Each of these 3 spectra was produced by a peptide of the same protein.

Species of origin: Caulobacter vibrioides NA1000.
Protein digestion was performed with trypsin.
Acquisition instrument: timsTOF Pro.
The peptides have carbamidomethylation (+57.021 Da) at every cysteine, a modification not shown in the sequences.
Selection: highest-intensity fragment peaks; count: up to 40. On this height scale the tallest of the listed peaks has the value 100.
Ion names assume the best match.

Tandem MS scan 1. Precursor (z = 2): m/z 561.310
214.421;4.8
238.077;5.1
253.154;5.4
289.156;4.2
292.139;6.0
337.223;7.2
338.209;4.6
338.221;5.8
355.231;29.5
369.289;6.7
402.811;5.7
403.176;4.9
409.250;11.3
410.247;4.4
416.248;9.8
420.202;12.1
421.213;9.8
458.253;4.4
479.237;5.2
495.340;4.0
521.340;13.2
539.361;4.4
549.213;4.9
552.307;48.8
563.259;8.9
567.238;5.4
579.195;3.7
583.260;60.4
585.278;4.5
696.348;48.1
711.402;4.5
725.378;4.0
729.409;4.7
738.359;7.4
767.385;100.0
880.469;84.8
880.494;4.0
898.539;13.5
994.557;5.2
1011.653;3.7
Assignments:
289.156 y2 +NR
420.202 y3 +M
583.260 y4 +Y
292.139 y4^2+
696.348 y5 +L
767.385 y6 +A
880.469 y7 +L
355.231 b3 +QIL
539.361 b5 +AL
403.176 y3-17
337.223 b3-18
338.209 b3-17
409.250 b4-17
521.340 b5-18
552.307 parent-18^2+
Peptide matches:
  QILALYMNR: 99%

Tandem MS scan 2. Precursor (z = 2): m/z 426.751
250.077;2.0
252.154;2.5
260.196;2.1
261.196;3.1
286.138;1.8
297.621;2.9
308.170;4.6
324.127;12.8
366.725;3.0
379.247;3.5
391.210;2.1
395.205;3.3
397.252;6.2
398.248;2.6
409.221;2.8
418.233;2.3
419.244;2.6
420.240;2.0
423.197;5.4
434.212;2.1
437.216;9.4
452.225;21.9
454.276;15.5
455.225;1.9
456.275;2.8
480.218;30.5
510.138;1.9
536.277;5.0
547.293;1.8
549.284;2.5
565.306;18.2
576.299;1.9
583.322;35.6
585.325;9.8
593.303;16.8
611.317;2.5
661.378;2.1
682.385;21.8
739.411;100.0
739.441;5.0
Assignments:
260.196 y2 +IK
397.252 y3 +H
454.276 y4 +G
583.322 y5 +E
682.385 y6 +V
739.411 y7 +G
593.303 b6
379.247 y3-18
565.306 y5-18
418.233 parent-17^2+
286.138 internal-GVE
308.170 internal-GHI
324.127 internal-EGH
423.197 internal-VEGH
437.216 internal-EGHI
Peptide matches:
  LGVEGHIK: 99%

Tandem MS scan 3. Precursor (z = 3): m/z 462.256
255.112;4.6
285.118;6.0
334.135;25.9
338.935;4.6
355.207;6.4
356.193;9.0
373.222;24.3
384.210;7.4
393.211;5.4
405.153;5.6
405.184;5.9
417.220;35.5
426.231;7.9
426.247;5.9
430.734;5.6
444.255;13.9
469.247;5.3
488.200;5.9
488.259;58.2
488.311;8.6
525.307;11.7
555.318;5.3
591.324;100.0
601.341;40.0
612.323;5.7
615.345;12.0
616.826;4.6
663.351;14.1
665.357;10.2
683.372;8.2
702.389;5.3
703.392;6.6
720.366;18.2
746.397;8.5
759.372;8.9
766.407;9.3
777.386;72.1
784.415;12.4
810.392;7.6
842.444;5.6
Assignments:
417.220 y3 +NQR
488.259 y4 +A
601.341 y5 +L
702.389 y6 +T
430.734 y8^2+ +SA
426.231 b4
525.307 b5 +V
612.323 b6 +S
683.372 b7 +A
784.415 b8 +T
842.444 y8-18
665.357 b7-18
766.407 b8-18
Peptide matches:
  TPVQVSATLANQR: 99%
Likely interfering peptide: FGEFAPTR (2+, m/z 462.73): y3 373.222, y4 444.255, y5 591.324, y6 720.366, y7 777.386

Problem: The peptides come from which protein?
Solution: Multimodular transpeptidase-transglycosylase PbpX (pbpX, A0A0H3C6C5).

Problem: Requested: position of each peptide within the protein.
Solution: QILALYMNR (173-181), TPVQVSATLANQR (261-273), LGVEGHIK (316-323).

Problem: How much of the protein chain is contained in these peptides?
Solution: 30 of 653 residues, which is 5%.